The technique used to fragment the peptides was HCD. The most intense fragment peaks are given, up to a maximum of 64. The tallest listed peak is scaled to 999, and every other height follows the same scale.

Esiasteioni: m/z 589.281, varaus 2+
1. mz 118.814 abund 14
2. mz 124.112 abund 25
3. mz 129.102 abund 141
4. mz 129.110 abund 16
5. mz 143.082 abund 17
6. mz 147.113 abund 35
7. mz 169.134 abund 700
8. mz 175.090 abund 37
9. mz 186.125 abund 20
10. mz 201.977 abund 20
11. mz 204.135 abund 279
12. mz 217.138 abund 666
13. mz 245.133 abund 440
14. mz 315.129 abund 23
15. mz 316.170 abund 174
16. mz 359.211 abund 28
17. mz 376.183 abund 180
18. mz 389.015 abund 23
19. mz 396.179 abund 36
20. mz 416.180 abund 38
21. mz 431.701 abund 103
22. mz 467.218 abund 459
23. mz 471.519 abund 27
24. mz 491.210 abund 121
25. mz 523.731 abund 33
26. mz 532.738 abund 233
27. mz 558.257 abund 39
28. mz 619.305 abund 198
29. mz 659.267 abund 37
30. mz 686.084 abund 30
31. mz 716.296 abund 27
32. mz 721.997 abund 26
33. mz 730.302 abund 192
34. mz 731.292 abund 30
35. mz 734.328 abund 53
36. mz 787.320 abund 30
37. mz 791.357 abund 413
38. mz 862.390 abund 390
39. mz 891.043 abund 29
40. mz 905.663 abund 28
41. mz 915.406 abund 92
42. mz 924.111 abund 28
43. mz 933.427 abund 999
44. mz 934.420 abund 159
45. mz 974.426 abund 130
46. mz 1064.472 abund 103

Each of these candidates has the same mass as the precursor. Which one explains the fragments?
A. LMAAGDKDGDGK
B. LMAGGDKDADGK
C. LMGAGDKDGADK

It's A: LMAAGDKDGDGK. For the b and y ions, the match counts are 17 for A, 11 for B and 6 for C.

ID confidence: confident
Assigned peaks:
y10: 933.43
a2: 217.14
y10^2: 467.22
b2: 245.13
y8: 791.36
y9: 862.39
y2: 204.14
y11^2: 532.74
y6: 619.31
y4: 376.18
b3: 316.17
y1-H2O: 129.10
b10: 974.43
y5: 491.21
y11: 1064.47
y9^2: 431.70
y7: 734.33
internal GDKD: 416.18
y8^2: 396.18
y1: 147.11
y11-H2O^2: 523.73
internal AAGD: 315.13
y2-H2O: 186.13
internal AA: 143.08